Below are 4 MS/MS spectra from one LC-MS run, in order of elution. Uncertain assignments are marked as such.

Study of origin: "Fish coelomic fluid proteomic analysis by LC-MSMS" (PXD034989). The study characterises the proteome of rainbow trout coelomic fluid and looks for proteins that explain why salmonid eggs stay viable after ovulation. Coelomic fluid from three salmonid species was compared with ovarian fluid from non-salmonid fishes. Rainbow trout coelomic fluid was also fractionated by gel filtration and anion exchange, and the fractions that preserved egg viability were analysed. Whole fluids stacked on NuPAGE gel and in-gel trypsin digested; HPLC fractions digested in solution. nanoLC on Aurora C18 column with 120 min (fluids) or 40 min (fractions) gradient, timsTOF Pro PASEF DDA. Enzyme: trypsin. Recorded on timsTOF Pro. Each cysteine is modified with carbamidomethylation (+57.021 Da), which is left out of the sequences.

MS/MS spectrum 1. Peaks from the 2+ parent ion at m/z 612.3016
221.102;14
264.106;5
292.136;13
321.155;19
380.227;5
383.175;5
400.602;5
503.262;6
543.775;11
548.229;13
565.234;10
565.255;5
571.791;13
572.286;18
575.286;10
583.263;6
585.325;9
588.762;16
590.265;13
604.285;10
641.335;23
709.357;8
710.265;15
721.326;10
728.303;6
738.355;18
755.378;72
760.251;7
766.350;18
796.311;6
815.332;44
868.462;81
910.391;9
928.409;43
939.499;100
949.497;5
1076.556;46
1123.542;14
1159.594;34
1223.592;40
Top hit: M[Oxidation]HAINGFVYR
Estimated confidence: 99%
Not ruled out: none
Labelled peaks:
* 221.102 = b2-CH4SO
* 292.136 = b5^2+
* 321.155 = y2-NH3
* 565.255 = b5-H2O
* 583.263 = b5
* 641.335 = y5
* 738.355 = y6-NH3
* 755.378 = y6
* 868.462 = y7
* 939.499 = y8
* 1076.556 = y9
* 1223.592 = precursor

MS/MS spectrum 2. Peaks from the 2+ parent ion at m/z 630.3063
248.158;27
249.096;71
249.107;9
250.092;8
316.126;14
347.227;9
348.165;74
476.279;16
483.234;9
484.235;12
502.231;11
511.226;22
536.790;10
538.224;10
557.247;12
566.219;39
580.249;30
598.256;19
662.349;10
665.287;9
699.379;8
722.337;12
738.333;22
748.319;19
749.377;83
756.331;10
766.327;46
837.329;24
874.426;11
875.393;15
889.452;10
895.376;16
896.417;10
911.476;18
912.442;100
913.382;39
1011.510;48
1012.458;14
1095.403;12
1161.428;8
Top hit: [Gln->pyro-Glu]-QHVYSWEVTK
Estimated confidence: 99%
Not ruled out: none
Labelled peaks:
* 248.158 = y2
* 249.096 = b2
* 316.126 = WE internal
* 347.227 = y3
* 348.165 = b3
* 476.279 = y4
* 483.234 = a4
* 502.231 = SWEV internal
* 511.226 = b4
* 557.247 = b9^2+
* 566.219 = YSWE internal
* 580.249 = b5-H2O
* 598.256 = b5
* 662.349 = y5
* 749.377 = y6
* 766.327 = b6-H2O
* 895.376 = b7-H2O
* 912.442 = y7
* 913.382 = b7
* 1011.510 = y8
* 1012.458 = b8

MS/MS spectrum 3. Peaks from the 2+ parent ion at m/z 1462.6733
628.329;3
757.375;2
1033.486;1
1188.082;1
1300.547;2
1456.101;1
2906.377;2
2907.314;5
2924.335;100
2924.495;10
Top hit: VIILNNWEMCADM[Oxidation]LATFEETPDPAK
Estimated confidence: 30%
Not ruled out: VIILNNWEM[Oxidation]CADMLATFEETPDPAK, 30%; something else, 40%
The fragments leave the site open.
Labelled peaks under the best match:
* 628.329 = y6
* 757.375 = y7
* 1033.486 = y9
* 2924.335 = precursor

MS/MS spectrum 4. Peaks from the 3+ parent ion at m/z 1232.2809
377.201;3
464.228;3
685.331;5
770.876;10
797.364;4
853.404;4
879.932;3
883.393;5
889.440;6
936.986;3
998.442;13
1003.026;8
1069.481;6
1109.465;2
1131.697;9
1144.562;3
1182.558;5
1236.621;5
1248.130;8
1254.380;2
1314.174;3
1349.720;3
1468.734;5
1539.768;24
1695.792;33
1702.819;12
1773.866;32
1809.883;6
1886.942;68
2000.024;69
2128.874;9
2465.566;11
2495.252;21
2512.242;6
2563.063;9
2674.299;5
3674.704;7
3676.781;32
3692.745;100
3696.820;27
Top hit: LTVSPDM[Oxidation]APDVQVVAYAILPSETVIANSADFSTEK
Estimated confidence: 90%
Not ruled out: none
Labelled peaks:
* 377.201 = y3
* 464.228 = y4
* 797.364 = y7
* 998.442 = y9
* 1069.481 = y10
* 1182.558 = y11
* 1468.734 = b14
* 1539.768 = b15
* 1695.792 = y16
* 1702.819 = b16
* 1773.866 = b17
* 1886.942 = b18
* 2000.024 = b19
* 2495.252 = b24-H2O